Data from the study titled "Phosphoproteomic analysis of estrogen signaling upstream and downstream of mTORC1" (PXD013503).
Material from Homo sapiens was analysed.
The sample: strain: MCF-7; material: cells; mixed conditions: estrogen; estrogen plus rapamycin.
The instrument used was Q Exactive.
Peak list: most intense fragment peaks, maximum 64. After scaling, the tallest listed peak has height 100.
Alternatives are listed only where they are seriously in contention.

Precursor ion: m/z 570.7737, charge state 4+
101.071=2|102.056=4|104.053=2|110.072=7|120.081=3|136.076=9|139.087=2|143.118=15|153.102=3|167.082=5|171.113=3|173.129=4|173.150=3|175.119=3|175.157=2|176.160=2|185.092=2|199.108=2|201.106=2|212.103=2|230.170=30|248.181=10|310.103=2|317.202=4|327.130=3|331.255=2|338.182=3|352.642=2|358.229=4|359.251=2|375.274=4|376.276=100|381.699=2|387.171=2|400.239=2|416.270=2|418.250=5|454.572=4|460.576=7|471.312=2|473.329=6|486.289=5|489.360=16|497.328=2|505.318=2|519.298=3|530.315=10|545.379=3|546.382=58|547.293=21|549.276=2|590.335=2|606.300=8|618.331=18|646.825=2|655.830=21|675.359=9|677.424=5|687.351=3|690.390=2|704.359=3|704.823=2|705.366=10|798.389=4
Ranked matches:
- [TMT6plex]-STEASPS[Phospho]RDVS[Phospho]PMGLK[TMT6plex] (confidence 0.75)
- [TMT6plex]-STEAS[Phospho]PSRDVS[Phospho]PMGLK[TMT6plex] (confidence 0.20)
Source protein: Voltage-dependent calcium channel gamma-4 subunit (CACNG4, Q9UBN1) | Location: 249-264 | Protein's organism: Homo sapiens | Neutral mass: 2279.066 Da
Peak labels (top candidate): 102.056 E immonium, 104.053 M immonium, 143.118 GL-CO internal, 167.082 SP-H2O internal, 171.113 GL internal, 185.092 SP internal, 230.170 cleaved tag, 317.202 b1, 359.251 y1-NH3, 376.276 y1, 400.239 b2-H2O, 418.250 b2, 489.360 y2, 519.298 a3, 546.382 y3, 547.293 b3, 590.335 a4, 618.331 b4, 677.424 y4, 687.351 b5-H2O, 704.823 b11-H3PO4(2+), 705.366 b5